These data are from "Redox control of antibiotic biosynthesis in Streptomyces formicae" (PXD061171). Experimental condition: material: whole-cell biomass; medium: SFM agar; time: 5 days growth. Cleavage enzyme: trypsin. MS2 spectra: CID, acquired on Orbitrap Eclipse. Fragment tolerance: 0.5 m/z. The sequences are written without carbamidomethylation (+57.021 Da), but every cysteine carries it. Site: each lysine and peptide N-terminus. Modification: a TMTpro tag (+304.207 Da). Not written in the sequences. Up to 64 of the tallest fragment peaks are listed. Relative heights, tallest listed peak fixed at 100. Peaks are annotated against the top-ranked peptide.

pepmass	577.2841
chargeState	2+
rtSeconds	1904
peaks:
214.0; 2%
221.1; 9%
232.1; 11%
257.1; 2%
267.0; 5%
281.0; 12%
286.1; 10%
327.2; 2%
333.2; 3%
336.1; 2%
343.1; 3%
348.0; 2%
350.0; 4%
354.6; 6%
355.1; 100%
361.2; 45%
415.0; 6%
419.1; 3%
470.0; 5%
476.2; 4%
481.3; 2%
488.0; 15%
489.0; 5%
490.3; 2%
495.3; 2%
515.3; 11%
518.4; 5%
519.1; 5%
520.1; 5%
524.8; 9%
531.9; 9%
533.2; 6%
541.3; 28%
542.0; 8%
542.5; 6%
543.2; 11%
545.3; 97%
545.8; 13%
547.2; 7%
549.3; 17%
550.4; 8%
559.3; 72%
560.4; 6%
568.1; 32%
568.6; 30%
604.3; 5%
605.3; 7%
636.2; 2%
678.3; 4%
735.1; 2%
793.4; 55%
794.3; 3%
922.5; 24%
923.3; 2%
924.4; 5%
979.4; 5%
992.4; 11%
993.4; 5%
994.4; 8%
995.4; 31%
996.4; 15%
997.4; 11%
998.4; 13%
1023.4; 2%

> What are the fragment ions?
232.1 y2 | 361.2 y3 | 476.2 y4 | 636.2 y5 | 419.1 b1 | 518.4 b2 | 678.3 b3 | 793.4 b4 | 922.5 b5 | 979.4 b6 | 214.0 y2-H2O | 343.1 y3-H2O | 490.3 a2 | 568.1 prec-H2O++ | 794.3 b4 isotope | 923.3 b5 isotope

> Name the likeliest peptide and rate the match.
  NVCDEGR	firm